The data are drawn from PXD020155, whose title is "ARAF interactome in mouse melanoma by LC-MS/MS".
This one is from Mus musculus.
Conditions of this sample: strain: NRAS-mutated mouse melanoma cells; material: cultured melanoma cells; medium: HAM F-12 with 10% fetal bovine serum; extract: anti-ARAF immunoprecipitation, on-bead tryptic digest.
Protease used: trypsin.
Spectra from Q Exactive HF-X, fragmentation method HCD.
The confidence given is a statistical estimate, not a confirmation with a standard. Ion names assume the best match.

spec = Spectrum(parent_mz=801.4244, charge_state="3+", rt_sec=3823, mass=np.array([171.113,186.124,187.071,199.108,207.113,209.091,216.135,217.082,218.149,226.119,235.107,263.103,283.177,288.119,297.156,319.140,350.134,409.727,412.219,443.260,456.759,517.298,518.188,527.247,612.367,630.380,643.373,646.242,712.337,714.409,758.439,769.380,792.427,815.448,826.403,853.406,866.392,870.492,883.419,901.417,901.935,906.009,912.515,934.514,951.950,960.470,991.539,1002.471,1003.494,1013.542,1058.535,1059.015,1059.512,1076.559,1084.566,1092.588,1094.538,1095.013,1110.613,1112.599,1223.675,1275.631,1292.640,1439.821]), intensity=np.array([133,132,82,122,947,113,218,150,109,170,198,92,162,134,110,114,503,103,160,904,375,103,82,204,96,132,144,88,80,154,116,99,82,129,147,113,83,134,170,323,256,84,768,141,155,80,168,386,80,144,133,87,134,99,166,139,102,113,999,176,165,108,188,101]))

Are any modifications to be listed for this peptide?
Negative.

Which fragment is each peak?
443.26	y4
643.37	y6 +SL
714.41	y7 +A
815.45	y8 +T
912.52	y9 +P
456.76	y9++
1013.54	y10 +T
1110.61	y11 +P
1223.68	y12 +L
870.49	y17++
906.01	y18++ +A
934.51	y19++ +G
991.54	y20++ +N
1084.57	y22++ +DA
235.11	b2 +SF
350.13	b3 +D
1292.64	b13
1092.59	y11-H2O
518.19	b5-NH3
646.24	b7-NH3
1275.63	b13-NH3
207.11	a2
187.07	DA internal
216.14	SK internal
297.16	PAQ internal

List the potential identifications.
* SFDANGASTLSKLPTPTASLPAQK (99%)

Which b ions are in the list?
b2, b3 and b13.

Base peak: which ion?
The ion at m/z 1110.613 is y11, corresponding to the last 11 residues (PTPTASLPAQK), charge 1+.

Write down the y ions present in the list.
y4, y6, y7, y8, y9, y10, y11, y12, y17, y18, y19, y20 and y22.

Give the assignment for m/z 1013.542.
At m/z 1013.542: y10, corresponding to the last 10 residues (TPTASLPAQK), charge 1+.